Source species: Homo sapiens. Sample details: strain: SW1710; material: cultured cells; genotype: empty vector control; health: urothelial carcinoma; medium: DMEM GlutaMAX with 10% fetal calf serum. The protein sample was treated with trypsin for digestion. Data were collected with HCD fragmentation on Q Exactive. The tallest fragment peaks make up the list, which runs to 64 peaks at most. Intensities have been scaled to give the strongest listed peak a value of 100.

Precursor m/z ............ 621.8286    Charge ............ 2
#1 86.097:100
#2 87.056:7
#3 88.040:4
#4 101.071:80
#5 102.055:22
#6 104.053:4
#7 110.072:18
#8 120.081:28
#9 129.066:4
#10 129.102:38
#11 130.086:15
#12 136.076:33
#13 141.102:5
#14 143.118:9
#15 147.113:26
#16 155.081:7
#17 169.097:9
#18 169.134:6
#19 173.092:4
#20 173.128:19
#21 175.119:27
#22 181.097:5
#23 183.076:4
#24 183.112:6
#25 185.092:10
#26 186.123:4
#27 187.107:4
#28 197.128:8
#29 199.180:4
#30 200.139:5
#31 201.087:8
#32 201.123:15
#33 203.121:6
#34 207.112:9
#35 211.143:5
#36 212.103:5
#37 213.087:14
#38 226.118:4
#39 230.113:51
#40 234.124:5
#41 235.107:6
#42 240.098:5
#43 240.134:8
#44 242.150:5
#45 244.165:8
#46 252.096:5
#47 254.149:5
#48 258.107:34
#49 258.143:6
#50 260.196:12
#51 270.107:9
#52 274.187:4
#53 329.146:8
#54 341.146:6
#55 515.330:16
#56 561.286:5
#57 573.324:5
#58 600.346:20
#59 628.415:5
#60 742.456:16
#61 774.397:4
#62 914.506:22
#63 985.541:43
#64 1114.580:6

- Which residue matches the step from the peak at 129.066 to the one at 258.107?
  A residue mass of 129.043, that of glutamate (E), matches the observed gap of 129.041.

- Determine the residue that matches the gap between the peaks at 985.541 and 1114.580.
  For a gap of 129.039, the match is glutamate (E), with residue mass 129.043.

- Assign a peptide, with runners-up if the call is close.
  {"[Carbamidomethyl]-AEAGDNLGALVR": 0.85}

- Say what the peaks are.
  86.097 = immonium L/I, 87.056 = immonium N, 88.040 = immonium D, 101.071 = a_1+, 102.055 = immonium E, 129.066 = b_1+, 173.092 = int EA-CO, 175.119 = y_1+, 183.076 = int EA-H2O, 201.087 = int EA, 230.113 = a_2+, 240.098 = b_2-H2O+, 242.150 = int LGA, 258.107 = b_2+, 274.187 = y_2+, 329.146 = b_3+, 515.330 = y_5+, 628.415 = y_6+, 742.456 = y_7+, 914.506 = y_9+, 985.541 = y_10+, 1114.580 = y_11+

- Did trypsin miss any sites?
  Missed sites: 0.

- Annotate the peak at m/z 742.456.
  The identity of the m/z 742.456 peak is y_7+: the last 7 residues (NLGALVR), charge 1+.